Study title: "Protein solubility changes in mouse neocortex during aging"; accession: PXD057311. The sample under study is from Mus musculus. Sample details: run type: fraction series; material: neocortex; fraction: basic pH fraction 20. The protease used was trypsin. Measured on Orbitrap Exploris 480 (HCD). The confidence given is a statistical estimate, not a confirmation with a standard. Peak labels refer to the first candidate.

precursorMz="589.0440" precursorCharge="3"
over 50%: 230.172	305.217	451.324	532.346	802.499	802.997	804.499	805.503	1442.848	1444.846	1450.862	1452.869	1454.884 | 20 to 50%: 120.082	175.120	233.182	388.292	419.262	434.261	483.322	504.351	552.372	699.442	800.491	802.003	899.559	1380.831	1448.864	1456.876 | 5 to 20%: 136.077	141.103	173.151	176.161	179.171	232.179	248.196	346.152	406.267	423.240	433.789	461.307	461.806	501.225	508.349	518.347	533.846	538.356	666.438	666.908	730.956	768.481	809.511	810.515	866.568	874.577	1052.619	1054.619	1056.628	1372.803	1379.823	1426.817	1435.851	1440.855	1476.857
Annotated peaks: 451.324 -> y1 +K[+304.2071]; 552.372 -> y2 +T; 699.442 -> y3 +F; 800.491 -> y4 +T; 899.559 -> y5 +V; 666.438 -> y6++ +K[+304.2071]; 434.261 -> b1 +[+304.2071]-E; 866.568 -> b2 +K[+304.2071]; 433.789 -> b2++; 483.322 -> b3++ +V; 533.846 -> b4++ +T; 406.267 -> a1; 120.082 -> Imm-F; 305.217 -> cleaved tag
Proposed peptide: [+304.2071]-EK[+304.2071]VTFTK[+304.2071] [firm, 99%]
Theoretical neutral mass: 1764.0967 Da; Precursor mass error: +7.6 ppm; Explained intensity: 22%; Cleavages seen: 6 of 6; Species: Mus musculus; Order not fixed by the main ion series: none